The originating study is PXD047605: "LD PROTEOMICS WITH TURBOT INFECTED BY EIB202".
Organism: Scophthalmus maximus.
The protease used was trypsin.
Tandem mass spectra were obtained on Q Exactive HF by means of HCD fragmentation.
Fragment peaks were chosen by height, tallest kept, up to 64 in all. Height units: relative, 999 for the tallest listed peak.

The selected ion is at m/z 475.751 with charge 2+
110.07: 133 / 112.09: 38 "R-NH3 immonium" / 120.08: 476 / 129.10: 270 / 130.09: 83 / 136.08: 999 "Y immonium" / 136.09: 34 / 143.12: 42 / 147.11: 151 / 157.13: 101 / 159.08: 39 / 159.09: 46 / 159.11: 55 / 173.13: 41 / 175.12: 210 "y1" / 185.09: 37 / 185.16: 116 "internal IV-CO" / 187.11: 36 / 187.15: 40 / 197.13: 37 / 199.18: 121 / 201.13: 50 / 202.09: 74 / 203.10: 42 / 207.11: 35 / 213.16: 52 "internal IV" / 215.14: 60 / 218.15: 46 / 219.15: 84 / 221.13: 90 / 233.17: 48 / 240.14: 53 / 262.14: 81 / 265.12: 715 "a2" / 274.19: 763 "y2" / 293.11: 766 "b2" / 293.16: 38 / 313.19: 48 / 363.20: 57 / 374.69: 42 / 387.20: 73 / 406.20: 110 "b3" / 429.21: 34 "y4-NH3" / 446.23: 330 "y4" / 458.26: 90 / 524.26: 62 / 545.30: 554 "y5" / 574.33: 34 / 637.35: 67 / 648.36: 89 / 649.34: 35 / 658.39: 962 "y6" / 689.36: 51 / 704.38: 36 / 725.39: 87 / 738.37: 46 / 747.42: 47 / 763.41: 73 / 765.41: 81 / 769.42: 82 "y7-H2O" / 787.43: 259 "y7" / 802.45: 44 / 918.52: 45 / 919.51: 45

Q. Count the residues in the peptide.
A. It contains 8 residues.

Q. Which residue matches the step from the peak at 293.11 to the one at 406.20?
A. Gap of 113.09 observed, consistent with residue mass 113.08 for leucine or isoleucine (L/I).

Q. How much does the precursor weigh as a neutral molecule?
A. The neutral mass is 949.487 Da, from (m/z − 1.00728) × 2.

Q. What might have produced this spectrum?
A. YEIVGDVR
Confidence: 99%

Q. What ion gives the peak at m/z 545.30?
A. Assignment for m/z 545.30: y5, i.e. the last 5 residues (VGDVR), charge 1+.

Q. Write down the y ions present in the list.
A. y1, y2, y4, y5, y6 and y7.

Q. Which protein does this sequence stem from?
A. Alanine--glyoxylate aminotransferase 2, mitochondrial (F2P81_016129, A0A6A4SKN4), residues 426 to 433; it is shared, with other genes numbering 2.